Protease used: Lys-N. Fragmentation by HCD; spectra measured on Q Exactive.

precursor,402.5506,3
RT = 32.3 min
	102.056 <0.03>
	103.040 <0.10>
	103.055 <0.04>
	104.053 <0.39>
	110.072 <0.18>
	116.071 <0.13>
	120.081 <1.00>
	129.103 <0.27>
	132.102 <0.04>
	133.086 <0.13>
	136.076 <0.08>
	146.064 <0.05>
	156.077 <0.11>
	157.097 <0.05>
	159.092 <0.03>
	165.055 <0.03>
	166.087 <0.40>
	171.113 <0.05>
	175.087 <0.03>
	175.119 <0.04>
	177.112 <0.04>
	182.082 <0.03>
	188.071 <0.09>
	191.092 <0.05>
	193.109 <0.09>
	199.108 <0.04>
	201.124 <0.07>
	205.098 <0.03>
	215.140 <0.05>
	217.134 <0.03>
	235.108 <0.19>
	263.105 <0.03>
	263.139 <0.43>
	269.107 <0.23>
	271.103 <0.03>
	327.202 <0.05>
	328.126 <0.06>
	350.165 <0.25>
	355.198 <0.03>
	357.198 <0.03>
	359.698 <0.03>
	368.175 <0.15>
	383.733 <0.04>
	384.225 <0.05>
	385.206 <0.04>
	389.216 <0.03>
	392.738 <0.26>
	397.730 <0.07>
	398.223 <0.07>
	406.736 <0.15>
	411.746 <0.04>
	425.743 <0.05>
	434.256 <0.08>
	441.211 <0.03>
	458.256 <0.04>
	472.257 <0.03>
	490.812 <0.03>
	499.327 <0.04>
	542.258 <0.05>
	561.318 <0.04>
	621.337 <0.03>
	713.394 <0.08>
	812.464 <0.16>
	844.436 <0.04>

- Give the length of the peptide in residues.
  The peptide has 11 residues.

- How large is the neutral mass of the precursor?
  1204.630 Da, i.e. (m/z − 1.00728) × 3.

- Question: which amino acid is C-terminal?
  F = phenylalanine.

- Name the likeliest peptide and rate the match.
  - KKNSPTGVMPF, probability 0.99

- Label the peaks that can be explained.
  120.08 [imm F], 263.14 [y2], 166.09 [y1], 104.05 [imm M], 129.10 [b2++], 812.46 [b8], 406.74 [b8++], 713.39 [b7], 398.22 [b8-NH3++], 397.73 [b8-H2O++], 171.11 [internal PT-CO], 157.10 [internal GV], 199.11 [internal PT], 355.20 [internal PTGV], 357.20 [b7++], 472.26 [b9++]

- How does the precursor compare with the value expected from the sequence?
  The error is +2.1 ppm relative to the theoretical m/z of 402.5498.

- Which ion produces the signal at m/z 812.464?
  Assignment for m/z 812.464: b8, i.e. the first 8 residues (KKNSPTGV), charge 1+.